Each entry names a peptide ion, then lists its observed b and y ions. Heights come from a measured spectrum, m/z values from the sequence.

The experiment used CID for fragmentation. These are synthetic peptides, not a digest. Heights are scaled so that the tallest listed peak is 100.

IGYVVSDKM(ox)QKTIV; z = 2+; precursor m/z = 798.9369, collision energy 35
332.2180 1 y(3)
334.1761 11 b(3)
432.2546 1 y(7)++
433.2445 9 b(4)
460.3130 2 y(4)
505.2548 2 b(9)++
532.3130 8 b(5)
533.2841 4 y(9)++
569.2841 2 b(10)++
582.8183 3 y(10)++
588.3715 1 y(5)
619.3450 1 b(6)
632.3525 6 y(11)++
633.3315 11 b(11)++
683.8554 52 b(12)++
713.8842 4 y(12)++
734.3719 13 b(7)
735.4069 8 y(6)
740.3974 100 b(13)++
742.3949 6 y(13)++
862.4669 5 b(8)
863.5019 12 y(7)
978.5289 3 y(8)
1009.5023 3 b(9)
1065.5609 15 y(9)
1137.5609 8 b(10)
1164.6293 9 y(10)
1263.6978 1 y(11)
1265.6559 8 b(11)
1366.7035 1 b(12)

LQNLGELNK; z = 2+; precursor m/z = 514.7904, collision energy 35
147.1128 1 y(1)
242.1499 29 b(2)
261.1557 4 y(2)
356.1928 10 b(3)
374.2398 6 y(3)
394.2191 1 y(7)++
458.2484 9 y(8)++
469.2769 13 b(4)
503.2824 4 y(4)
526.2984 1 b(5)
560.3038 36 y(5)
655.3409 4 b(6)
673.3879 14 y(6)
768.4250 4 b(7)
787.4308 100 y(7)
882.4680 3 b(8)
915.4894 2 y(8)

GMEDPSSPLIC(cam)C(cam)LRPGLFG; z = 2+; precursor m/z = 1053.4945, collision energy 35
318.1118 1 b(3)
336.1918 1 y(3)
393.2133 1 y(4)
433.1388 2 b(4)
490.2660 22 y(5)
530.1915 1 b(5)
540.2599 1 y(9)++
617.2236 5 b(6)
646.3671 21 y(6)
653.3439 1 y(11)++
701.8703 9 y(12)++
704.2556 25 b(7)
745.3864 4 y(13)++
759.4512 6 y(7)
801.3083 2 b(8)
808.8651 1 b(14)++
837.4287 100 y(15)++
857.3915 3 b(15)++
885.9022 4 b(16)++
894.9422 10 y(16)++
914.3924 9 b(9)
919.4818 18 y(8)
942.4443 16 b(17)++
959.4635 6 y(17)++
1015.9785 23 b(18)++
1024.9838 8 y(18)++
1027.4764 30 b(10)
1079.5125 72 y(9)
1187.5071 7 b(11)
1192.5966 22 y(10)
1305.6807 3 y(11)
1347.5377 2 b(12)
1402.7334 71 y(12)
1460.6218 8 b(13)
1489.7654 12 y(13)
1576.7975 3 y(14)
1616.7229 32 b(14)
1673.8502 7 y(15)
1770.7971 1 b(16)
1788.8772 1 y(16)
1883.8812 1 b(17)
1917.9197 1 y(17)